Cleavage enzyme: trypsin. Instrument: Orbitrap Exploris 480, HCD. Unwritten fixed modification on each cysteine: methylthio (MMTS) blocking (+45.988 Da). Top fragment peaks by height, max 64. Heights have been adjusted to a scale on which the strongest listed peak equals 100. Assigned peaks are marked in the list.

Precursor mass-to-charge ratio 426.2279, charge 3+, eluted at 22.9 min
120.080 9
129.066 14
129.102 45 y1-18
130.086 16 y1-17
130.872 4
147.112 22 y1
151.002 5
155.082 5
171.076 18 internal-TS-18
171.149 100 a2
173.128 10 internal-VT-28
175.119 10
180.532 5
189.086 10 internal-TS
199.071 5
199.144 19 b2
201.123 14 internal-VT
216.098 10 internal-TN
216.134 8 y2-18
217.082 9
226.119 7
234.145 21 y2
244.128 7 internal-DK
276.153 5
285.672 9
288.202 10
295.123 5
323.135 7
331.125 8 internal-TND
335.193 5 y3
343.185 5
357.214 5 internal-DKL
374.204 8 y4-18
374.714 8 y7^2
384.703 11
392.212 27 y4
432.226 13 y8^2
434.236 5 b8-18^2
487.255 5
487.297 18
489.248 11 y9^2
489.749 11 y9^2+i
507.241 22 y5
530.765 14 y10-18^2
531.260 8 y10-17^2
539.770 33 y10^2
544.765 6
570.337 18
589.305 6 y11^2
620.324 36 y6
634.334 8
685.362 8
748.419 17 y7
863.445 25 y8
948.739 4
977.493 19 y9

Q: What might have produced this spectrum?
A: VVTNDKLDGTSK
Posterior probability: 99%
Lower-ranked matches: none in contention

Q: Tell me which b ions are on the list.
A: b2.

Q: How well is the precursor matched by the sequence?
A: Since the calculated m/z is 426.2296, the error works out to -4.0 ppm.

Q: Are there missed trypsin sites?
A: The count is 1, after K6.

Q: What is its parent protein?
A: 60S ribosomal protein L27 (AXG93_2278s1100, A0A176WHH2), residues 94 to 105.